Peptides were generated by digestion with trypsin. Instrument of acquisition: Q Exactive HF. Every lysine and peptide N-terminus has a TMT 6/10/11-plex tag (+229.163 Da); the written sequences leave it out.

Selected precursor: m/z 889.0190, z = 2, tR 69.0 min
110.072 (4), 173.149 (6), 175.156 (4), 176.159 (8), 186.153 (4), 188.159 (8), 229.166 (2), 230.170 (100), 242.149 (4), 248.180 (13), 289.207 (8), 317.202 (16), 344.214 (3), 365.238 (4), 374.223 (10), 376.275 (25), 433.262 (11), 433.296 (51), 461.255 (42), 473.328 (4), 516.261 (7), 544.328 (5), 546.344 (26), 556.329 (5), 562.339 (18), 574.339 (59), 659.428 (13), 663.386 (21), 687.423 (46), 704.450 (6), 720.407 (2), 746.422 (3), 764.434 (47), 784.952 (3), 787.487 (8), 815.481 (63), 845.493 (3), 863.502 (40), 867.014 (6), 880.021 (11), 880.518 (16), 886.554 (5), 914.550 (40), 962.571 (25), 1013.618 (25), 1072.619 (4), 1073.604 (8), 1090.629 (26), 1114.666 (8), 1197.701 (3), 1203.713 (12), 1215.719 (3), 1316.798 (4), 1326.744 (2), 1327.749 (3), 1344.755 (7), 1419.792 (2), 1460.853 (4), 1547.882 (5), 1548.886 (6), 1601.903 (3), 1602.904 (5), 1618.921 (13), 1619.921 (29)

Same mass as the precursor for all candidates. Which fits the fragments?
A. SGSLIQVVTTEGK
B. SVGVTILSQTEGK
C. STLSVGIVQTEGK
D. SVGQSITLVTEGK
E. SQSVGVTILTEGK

(A)

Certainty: 99%
Interpreted peaks: whole tag 230.170, IQ internal 242.149, a1 289.207, b1 317.202, b2 374.223, y1 376.275, a3 433.262, y2 433.296, b3 461.255, y3-18 544.328, a4 546.344, b4-18 556.329, y3 562.339, b4 574.339, a5 659.428, y4 663.386, b5 687.423, y5-18 746.422, y5 764.434, a6 787.487, b6 815.481, y6-18 845.493, y6 863.502, prec-18(2+) 880.021, prec-17(2+) 880.518, a7 886.554, b7 914.550, y7 962.571, b8 1013.618, y8-18 1072.619, y8-17 1073.604, y8 1090.629, b9 1114.666, b10-18 1197.701, y9 1203.713, b10 1215.719, y10 1316.798, b11-18 1326.744, b11-18 M+1 1327.749, b11 1344.755, y12 1460.853